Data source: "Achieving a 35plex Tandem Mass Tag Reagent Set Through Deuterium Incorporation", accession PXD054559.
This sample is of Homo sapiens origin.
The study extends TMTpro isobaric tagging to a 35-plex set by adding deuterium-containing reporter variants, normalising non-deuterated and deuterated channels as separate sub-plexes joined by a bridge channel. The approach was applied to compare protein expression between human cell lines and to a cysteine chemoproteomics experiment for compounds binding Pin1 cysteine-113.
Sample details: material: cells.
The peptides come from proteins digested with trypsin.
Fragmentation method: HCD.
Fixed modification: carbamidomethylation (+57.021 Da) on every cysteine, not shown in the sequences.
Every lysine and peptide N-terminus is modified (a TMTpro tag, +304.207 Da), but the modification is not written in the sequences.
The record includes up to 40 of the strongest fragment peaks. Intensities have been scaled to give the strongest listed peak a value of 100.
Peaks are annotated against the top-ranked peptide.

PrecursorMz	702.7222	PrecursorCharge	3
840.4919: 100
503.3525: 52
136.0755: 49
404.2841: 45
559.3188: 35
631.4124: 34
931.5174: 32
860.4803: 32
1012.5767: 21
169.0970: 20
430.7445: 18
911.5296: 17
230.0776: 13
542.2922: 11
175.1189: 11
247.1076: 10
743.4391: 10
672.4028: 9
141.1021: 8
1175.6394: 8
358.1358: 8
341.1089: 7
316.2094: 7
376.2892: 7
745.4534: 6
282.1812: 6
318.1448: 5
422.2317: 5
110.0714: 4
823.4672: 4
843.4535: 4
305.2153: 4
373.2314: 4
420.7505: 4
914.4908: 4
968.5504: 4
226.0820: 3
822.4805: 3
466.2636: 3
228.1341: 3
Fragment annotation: 175.1189 -> y1+ | 559.3188 -> y5+ | 672.4028 -> y6+ | 743.4391 -> y7+ | 840.4919 -> y8+ | 420.7505 -> y8++ | 911.5296 -> y9+ | 1012.5767 -> y10+ | 1175.6394 -> y11+ | 404.2841 -> b1+ | 503.3525 -> b2+ | 631.4124 -> b3+ | 745.4534 -> b4+ | 860.4803 -> b5+ | 931.5174 -> b6+ | 542.2922 -> y5-NH3+ | 822.4805 -> y8-H2O+ | 823.4672 -> y8-NH3+ | 843.4535 -> b5-NH3+ | 914.4908 -> b6-NH3+ | 376.2892 -> a1+ | 141.1021 -> internal AP-CO | 169.0970 -> internal AP | 228.1341 -> internal VQ | 230.0776 -> internal ND | 282.1812 -> internal PAL | 358.1358 -> internal QND | 466.2636 -> internal PALPS | 136.0755 -> immonium Y | 305.2153 -> tag ion
Putative IDs:
#1 VVQNDAYTAPALPSSIR (confidence 99%)
PTMs: only the fixed ones | Mass error: +0.3 ppm | Bonds covered: 13 of 16 | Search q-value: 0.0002 | From protein: Polymerase delta-interacting protein 3 (POLDIP3, Q9BY77) | Species: Homo sapiens | Neutral mass: 2105.145 Da